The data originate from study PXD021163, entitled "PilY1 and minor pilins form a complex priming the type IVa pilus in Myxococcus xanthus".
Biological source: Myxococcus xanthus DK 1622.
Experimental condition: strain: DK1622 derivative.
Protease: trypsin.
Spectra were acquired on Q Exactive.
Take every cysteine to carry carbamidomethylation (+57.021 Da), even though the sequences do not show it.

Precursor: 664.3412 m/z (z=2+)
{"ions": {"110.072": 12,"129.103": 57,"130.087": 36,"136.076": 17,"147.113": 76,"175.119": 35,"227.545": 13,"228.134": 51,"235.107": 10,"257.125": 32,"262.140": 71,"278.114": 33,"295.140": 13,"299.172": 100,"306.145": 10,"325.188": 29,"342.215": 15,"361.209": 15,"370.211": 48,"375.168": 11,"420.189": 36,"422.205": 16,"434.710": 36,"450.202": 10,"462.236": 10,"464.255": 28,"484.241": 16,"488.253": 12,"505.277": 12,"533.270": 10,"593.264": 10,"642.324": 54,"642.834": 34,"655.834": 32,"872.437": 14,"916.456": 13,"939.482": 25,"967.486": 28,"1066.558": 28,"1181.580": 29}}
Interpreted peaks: 147.113 (y1), 262.140 (y2), 361.209 (y3), 916.456 (y9), 434.710 (b9 2+), 967.486 (b10), 484.241 (b10 2+), 1066.558 (b11), 1181.580 (b12), 129.103 (y1-H2O), 130.087 (y1-NH3), 228.134 (a3), 939.482 (a10), 655.834 (parent-NH3 2+)
Top hit: TPGRPGAACVVDK
Estimated confidence: good
Elemental formula: C55H94N18O18S
Theoretical neutral mass: 1326.6714 Da
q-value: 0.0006
Protein: GutQ protein (gutQ, Q1CZW3)
Location: 256-268
Neutral mass: 1326.668 Da